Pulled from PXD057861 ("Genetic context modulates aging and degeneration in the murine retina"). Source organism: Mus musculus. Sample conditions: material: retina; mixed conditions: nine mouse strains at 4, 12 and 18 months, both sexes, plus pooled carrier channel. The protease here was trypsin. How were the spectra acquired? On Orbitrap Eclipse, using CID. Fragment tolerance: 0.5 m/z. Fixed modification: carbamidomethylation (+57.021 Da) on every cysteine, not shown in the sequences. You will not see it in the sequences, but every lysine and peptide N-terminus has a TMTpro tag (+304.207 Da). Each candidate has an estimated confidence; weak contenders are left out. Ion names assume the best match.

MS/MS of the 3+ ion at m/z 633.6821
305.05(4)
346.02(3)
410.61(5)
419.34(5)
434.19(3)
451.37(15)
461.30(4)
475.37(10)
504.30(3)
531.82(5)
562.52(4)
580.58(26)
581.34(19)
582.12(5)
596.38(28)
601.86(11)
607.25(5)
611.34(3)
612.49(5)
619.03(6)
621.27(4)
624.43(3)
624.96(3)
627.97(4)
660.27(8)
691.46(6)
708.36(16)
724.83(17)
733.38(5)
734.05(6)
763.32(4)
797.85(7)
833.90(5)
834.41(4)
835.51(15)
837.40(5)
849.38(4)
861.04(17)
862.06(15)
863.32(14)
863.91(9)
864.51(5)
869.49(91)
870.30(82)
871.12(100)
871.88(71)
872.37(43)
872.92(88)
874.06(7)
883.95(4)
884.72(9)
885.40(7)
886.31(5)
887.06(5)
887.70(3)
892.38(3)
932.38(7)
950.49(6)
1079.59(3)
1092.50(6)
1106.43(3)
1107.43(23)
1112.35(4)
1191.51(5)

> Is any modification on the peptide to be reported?
No, there is none to report.

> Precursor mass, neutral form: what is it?
Evaluating 3 × (m/z − 1.00728) gives 1898.024 Da.

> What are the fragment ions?
451.37  y1 +K
580.58  y2 +E
708.36  y3 +Q
837.40  y4 +E
950.49  y5 +L
1079.59  y6 +E
733.38  y9++ +RTE
475.37  b5++
660.27  b8++ +LEQ

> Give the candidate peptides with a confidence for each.
ERTEELEQEK - confident, 99%

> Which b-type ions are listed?
b5 and b8.